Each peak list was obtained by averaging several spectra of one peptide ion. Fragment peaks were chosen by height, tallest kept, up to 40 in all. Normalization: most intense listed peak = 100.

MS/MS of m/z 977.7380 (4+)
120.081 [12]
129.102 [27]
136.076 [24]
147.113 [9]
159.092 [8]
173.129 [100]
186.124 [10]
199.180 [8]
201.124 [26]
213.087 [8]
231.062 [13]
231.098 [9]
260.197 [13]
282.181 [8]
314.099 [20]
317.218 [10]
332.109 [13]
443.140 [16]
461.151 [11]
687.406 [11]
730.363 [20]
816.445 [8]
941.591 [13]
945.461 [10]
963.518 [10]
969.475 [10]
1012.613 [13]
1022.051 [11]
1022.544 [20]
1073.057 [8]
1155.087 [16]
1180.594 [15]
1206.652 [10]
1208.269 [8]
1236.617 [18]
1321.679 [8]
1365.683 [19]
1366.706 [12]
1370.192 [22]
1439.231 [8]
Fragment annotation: {"y6": 730.363, "y9 +GAS": 945.461, "y18++": 1022.051, "y23++": 1321.679, "y24++ +P": 1370.192, "y33+++": 1236.617, "b2 +SL": 201.124, "a2": 173.129, "immonium F": 120.081, "immonium Y": 136.076, "immonium W": 159.092, "y18++ 13C": 1022.544}
Peptide call: SLSN(deam)SAATLWHPEAHFDWVRPGIILYGASPSGQWR
Confidence in the match: uncertain
Could also be: none found

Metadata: Taxon: Escherichia coli. Which fragmentation method? HCD.